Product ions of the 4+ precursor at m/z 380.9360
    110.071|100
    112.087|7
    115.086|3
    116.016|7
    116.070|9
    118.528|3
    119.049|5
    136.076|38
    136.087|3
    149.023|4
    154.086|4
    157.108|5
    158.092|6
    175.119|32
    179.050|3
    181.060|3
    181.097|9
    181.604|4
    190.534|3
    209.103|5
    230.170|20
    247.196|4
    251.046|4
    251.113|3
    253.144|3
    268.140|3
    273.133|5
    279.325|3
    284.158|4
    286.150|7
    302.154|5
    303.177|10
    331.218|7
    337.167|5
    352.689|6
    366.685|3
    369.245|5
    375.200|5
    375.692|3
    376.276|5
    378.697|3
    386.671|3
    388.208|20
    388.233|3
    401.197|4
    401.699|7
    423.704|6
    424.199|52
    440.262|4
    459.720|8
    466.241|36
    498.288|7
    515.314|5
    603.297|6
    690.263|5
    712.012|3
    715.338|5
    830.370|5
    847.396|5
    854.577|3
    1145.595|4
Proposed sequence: (+229.16)-REC(+57.02)GN(+0.98)AHYQR
Conf.: 0.99
Mods: a TMT 6/10/11-plex tag on the N-terminus, carbamidomethylation on C3 and deamidation on N5; Molecular formula: C59[13C]4H98N21[15N]O20S; Intensity explained: 66%; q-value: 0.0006; Source protein: Peptidyl-prolyl cis-trans isomerase FKBP8 (FKBP8, Q14318); Residues: 225-234; Observed mass: 1519.715 Da; Residues whose order the peaks leave open: R1-E2, C3-G4
Fragment annotation:
Imm-H: 110.071
Imm-R-NH3: 112.087
Imm-Y: 136.076
y1-H2O: 157.108
y1-NH3: 158.092
y1: 175.119
internal AH: 209.103
tag ion: 230.170
y2-NH3: 286.150
y4++: 302.154
y2: 303.177
b4++: 366.685
y6-NH3++: 386.671
b5++: 424.199
b6++: 459.720
y3: 466.241
b2-NH3: 498.288
b2: 515.314
y4: 603.297
b4-NH3: 715.338
b5-NH3: 830.370
b5: 847.396

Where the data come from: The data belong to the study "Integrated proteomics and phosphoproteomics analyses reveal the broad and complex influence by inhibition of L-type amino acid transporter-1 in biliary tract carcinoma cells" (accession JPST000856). Organism of origin: Homo sapiens. Digestion enzyme: trypsin. Which instrument? Q Exactive.